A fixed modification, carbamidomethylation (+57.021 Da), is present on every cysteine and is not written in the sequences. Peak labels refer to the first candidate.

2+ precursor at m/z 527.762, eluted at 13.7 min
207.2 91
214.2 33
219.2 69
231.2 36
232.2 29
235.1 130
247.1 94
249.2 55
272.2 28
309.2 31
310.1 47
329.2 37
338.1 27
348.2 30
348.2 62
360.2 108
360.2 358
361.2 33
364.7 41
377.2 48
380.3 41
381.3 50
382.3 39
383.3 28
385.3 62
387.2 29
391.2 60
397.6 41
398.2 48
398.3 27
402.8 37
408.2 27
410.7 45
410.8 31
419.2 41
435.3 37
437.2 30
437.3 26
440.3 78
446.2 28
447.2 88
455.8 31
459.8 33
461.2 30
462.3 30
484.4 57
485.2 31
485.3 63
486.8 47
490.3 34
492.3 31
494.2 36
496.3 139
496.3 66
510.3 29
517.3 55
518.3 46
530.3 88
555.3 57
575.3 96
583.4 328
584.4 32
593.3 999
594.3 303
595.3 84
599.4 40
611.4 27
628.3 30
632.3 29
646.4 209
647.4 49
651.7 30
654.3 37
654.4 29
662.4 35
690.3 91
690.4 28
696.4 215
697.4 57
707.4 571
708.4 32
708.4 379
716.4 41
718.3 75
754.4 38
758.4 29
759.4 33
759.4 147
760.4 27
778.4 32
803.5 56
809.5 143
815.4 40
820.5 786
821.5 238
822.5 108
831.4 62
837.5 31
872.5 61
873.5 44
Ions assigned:
m/z 381.3: y3 +FSK
m/z 496.3: y4 +D
m/z 593.3: y5 +P
m/z 707.4: y6 +N
m/z 820.5: y7 +L
m/z 235.1: b2 +AY
m/z 348.2: b3 +L
m/z 462.3: b4 +N
m/z 821.5: b7 +PDF
m/z 575.3: y5-H2O
m/z 690.3: y6-NH3
m/z 207.2: a2
m/z 646.4: a6
m/z 594.3: y5 isotope
m/z 708.4: y6 isotope
m/z 822.5: b7 isotope
Leading candidate: AYLNPDFSK (very strong)
Mods: none
Formula: C49H71N11O15
Theoretical neutral mass: 1053.5131 Da
Explained intensity: 44%
From protein: Zinc-dependent endopolyphosphatase (PPN2, P40152)
Protein's organism: Saccharomyces cerevisiae
Termini: one end was not made by the enzyme

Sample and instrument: Organism: Saccharomyces cerevisiae. Sample conditions: strain: BY4741; material: isolated vacuoles; genotype: wild type; time: stationary phase. The peptides result from digestion with trypsin. Fragment masses are of low resolution, good to about 0.5 m/z.